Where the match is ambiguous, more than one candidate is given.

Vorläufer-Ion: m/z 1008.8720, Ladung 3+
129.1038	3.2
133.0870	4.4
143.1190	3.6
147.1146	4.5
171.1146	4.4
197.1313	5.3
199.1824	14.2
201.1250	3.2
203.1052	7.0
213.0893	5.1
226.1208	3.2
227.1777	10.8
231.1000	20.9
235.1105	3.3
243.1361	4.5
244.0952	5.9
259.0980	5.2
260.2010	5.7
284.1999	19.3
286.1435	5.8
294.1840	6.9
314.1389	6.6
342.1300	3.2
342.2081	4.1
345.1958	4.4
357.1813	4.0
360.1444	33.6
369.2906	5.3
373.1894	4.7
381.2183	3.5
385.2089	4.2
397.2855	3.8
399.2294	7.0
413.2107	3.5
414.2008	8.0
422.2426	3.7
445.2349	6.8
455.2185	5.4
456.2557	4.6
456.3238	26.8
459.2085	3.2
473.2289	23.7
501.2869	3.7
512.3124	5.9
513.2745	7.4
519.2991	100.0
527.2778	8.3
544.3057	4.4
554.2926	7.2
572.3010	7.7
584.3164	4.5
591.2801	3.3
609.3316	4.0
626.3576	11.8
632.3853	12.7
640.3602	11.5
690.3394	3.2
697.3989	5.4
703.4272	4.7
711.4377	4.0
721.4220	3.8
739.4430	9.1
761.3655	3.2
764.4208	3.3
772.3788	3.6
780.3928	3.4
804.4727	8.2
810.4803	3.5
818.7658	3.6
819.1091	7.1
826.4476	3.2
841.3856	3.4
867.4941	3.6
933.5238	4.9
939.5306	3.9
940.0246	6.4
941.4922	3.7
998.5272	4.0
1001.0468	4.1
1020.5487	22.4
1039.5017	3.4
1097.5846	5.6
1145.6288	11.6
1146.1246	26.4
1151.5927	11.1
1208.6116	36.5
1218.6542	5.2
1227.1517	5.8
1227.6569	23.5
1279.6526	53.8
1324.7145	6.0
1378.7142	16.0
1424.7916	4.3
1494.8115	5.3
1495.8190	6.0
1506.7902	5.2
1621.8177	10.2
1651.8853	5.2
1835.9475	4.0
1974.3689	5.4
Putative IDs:
1. TEELVYPDTVNLGVAVDTDHGLMVPVIK (probable)
Calculated mass: 3023.5525 Da | Precursor mass error: +13.8 ppm | Neutral mass: 3023.594 Da
Fragment annotation: 129.1038 y1-H2O, 147.1146 y1, 203.1052 a2, 213.0893 b2-H2O, 231.1000 b2, 260.2010 y2, 286.1435 AVD internal, 314.1389 PDT internal, 342.1300 b3-H2O, 342.2081 ELV internal, 360.1444 b3, 413.2107 PDTV internal, 445.2349 a4, 455.2185 b4-H2O, 456.3238 y4, 473.2289 b4, 544.3057 a5, 554.2926 b5-H2O, 572.3010 b5, 939.5306 y18++, 940.0246 y18++ M+1, 1145.6288 y22++, 1146.1246 y22++ M+1, 1218.6542 y23-NH3++, 1227.1517 y23++, 1324.7145 y12, 1494.8115 y14, 1495.8190 y14 M+1
Likely also present: IIGLDQVAGMSETALPGAFK/2 at m/z 1009.55, with 227.1777 b2, 284.1999 b3, 294.1840 y2, 397.2855 b4, 422.2426 y4, 512.3124 b5, 519.2991 y5, 632.3853 y6, 703.4272 y7, 739.4430 b7, 804.4727 y8, 810.4803 b8, 1020.5487 y10, 1151.5927 y11, 1208.6116 y12, 1279.6526 y13, 1378.7142 y14, 1621.8177 y16

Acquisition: Proteins were digested with trypsin. Recorded with HCD fragmentation (instrument: Orbitrap Fusion).